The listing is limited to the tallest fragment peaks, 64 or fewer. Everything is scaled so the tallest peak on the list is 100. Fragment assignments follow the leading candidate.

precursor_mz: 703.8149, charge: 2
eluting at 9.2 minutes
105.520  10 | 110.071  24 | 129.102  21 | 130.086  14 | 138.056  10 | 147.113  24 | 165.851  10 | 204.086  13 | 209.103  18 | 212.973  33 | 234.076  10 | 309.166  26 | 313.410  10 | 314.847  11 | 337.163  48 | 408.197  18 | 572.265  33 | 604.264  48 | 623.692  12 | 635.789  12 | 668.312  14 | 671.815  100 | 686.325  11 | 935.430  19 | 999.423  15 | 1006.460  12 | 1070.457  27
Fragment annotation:
671.82,precursor-CH4SO++
604.26,y11++
337.16,b4
572.27,y11-CH4SO++
1070.46,y10
309.17,a4
147.11,y1
110.07,immonium H
129.10,y1-H2O
935.43,y9-CH4SO
408.20,b5
999.42,y9
130.09,y1-NH3
1006.46,y10-CH4SO
Assignment: AGAHADSEM(+15.99)SSSLK
Est. probability: 0.90
Other possibilities: nothing close
PTMs: oxidation on M9
Elemental formula: C55H91N17O24S
Precursor mass error: +0.6 ppm
Cleavages seen: 4 of 13
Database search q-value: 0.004
Protein match: Solute carrier family 23 member 1 (SLC23A1, A0AAA9TVF2)

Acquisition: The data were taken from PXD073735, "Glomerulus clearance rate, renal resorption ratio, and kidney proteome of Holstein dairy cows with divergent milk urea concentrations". Sample: Bos taurus. Recorded for this sample: strain: German Holstein; material: kidney cortex and medulla; medium: total mixed ration, 15% crude protein. For digestion, trypsin was used. These spectra were measured on Q Exactive HF.